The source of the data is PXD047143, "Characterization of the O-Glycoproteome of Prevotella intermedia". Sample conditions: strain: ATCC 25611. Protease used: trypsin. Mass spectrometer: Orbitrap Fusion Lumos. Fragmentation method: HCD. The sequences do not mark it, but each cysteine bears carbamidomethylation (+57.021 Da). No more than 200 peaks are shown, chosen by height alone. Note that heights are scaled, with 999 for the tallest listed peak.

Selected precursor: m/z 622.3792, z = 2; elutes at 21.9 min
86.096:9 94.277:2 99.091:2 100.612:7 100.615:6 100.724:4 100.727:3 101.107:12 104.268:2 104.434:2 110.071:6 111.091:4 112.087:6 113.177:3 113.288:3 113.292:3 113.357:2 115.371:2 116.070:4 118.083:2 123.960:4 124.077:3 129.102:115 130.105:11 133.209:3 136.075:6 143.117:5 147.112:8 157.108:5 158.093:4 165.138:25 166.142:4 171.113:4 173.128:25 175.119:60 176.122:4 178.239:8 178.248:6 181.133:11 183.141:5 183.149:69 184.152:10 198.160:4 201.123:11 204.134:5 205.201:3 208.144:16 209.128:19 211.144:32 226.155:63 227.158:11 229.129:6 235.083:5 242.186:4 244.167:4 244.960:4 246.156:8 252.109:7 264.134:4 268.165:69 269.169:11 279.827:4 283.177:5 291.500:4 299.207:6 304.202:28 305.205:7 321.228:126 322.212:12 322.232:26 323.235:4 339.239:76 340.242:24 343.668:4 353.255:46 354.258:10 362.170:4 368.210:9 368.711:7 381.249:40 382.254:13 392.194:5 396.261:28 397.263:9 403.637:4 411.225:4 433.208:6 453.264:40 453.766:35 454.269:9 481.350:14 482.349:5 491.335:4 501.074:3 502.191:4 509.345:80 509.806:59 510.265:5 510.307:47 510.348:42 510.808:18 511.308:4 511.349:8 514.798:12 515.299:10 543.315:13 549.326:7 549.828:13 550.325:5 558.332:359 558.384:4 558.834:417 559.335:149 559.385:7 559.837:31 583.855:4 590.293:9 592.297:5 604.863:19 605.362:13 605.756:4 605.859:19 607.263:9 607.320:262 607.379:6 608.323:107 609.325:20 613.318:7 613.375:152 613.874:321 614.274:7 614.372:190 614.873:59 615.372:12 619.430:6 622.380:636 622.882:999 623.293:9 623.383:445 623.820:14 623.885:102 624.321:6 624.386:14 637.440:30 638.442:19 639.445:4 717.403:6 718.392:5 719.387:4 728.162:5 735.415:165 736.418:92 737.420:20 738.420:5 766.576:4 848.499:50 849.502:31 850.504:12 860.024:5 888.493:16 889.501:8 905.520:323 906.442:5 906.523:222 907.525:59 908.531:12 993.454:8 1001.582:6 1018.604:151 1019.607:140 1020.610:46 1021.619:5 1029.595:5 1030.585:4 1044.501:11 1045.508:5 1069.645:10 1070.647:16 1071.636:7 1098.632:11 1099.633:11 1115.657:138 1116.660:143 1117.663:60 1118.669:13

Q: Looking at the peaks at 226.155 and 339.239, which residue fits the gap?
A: Observed 113.084, residue mass 113.084, matched to leucine or isoleucine (L/I).

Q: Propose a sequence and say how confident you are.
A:
1. KPIGIKPTYAR - 99%

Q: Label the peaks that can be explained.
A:
- precursor++, 622.380
- y10++ isotope, 558.834
- y10++, 558.332
- y8, 905.520
- y5, 607.320
- y8 isotope, 906.523
- y6, 735.415
- precursor-H2O++, 613.375
- y9, 1018.604
- y10++ 2nd isotope, 559.335
- y10 isotope, 1116.660
- y9 isotope, 1019.607
- y10, 1115.657
- b3-H2O, 321.228
- y5 isotope, 608.323
- y6 isotope, 736.418
- b5, 509.345
- b3, 339.239
- int. PIG, 268.165
- int. PI-CO, 183.149
- b2, 226.155
- y10 2nd isotope, 1117.663
- y1, 175.119
- y9++, 509.806
- y8 2nd isotope, 907.525
- y7, 848.499
- y9++ isotope, 510.307
- y9 2nd isotope, 1020.610
- y8++, 453.264
- int. PIGI, 381.249
- y8++ isotope, 453.766
- int. PI, 211.144
- y10++ 3rd isotope, 559.837
- y7 isotope, 849.502
- b6, 637.440
- b4, 396.261
- b3-H2O isotope, 322.232
- b3 isotope, 340.242
- y6 2nd isotope, 737.420
- y5 2nd isotope, 609.325
- b6 isotope, 638.442
- b2-NH3, 209.128
- y9++ 2nd isotope, 510.808
- b2-H2O, 208.144
- y8-NH3, 888.493
- a5, 481.350
- y10 3rd isotope, 1118.669
- int. PIGI isotope, 382.254
- y8 3rd isotope, 908.531
- b3-NH3, 322.212
- y7 2nd isotope, 850.504
- a1, 101.107
- y10-NH3 isotope, 1099.633
- int. PIG isotope, 269.169
- y10-NH3, 1098.632
- b2 isotope, 227.158
- int. PI-CO isotope, 184.152
- b10, 1069.645
- y8++ 2nd isotope, 454.269
- y5-NH3, 590.293
- b4 isotope, 397.263
- y6++, 368.210
- immonium L/I, 86.096
- y2, 246.156
- y8-NH3 isotope, 889.501
- y10-H2O++, 549.326
- y6++ isotope, 368.711
- y6-H2O, 717.403
- y9-NH3, 1001.582
- y2-NH3, 229.129
- b6-H2O, 619.430
- immonium Y, 136.075
- int. PTYA, 433.208
- immonium R-NH3, 112.087
- int. GIK, 299.207
- y3-NH3, 392.194
- y4, 510.265
- y9 3rd isotope, 1021.619
- y6-NH3, 718.392
- y6 3rd isotope, 738.420
- int. IG-CO, 143.117
- y1-H2O, 157.108
- a5 isotope, 482.349
- b3-H2O 2nd isotope, 323.235
- y1 isotope, 176.122
- int. PTY, 362.170
- b6 2nd isotope, 639.445
- y1-NH3, 158.093
- b5-H2O, 491.335
- int. IK, 242.186
- int. IG, 171.113
- y9++ 3rd isotope, 511.308
- a2, 198.160